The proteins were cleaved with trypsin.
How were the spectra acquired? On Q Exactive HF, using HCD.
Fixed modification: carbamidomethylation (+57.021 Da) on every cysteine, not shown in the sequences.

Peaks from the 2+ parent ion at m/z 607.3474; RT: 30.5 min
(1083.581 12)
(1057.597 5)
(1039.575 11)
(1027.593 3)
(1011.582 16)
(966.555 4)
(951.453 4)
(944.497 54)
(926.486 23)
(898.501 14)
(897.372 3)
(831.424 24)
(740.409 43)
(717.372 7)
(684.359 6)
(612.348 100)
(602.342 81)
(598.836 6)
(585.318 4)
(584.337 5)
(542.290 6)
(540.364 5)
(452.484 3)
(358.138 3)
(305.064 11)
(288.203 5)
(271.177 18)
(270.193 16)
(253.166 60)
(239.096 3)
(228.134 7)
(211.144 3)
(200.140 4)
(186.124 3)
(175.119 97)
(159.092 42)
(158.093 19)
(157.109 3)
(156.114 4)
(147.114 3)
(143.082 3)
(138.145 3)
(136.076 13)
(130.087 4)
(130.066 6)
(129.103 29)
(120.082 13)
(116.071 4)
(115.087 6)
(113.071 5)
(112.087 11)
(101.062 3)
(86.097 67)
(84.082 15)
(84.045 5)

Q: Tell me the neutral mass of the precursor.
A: The neutral mass is 1212.680 Da, from (m/z − 1.00728) × 2.

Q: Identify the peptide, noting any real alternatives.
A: IRLNDQWLR
How sure: 99%

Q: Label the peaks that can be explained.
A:
- y1, 175.119
- y2, 288.203
- y4, 602.342
- y5, 717.372
- y7, 944.497
- b2, 270.193
- b5, 612.348
- b6, 740.409
- b7, 926.486
- b8, 1039.575
- y1-H2O, 157.109
- y1-NH3, 158.093
- y2-NH3, 271.177
- y4-NH3, 585.318
- y8-NH3, 1083.581
- y8-NH3(2+), 542.290
- b2-NH3, 253.166
- a8, 1011.582
- prec-NH3(2+), 598.836
- int LN-CO, 200.140
- int LN, 228.134
- int NDQ, 358.138
- Imm-Q-NH3, 84.045
- Imm-L/I, 86.097
- Imm-R-NH3, 112.087
- Imm-W, 159.092

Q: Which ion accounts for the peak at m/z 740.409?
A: You are looking at b6 at m/z 740.409, which corresponds to the first 6 residues (IRLNDQ), charge 1+.

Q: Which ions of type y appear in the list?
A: y1, y2, y4, y5 and y7.

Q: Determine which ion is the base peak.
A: At m/z 612.348: b5, corresponding to the first 5 residues (IRLND), charge 1+.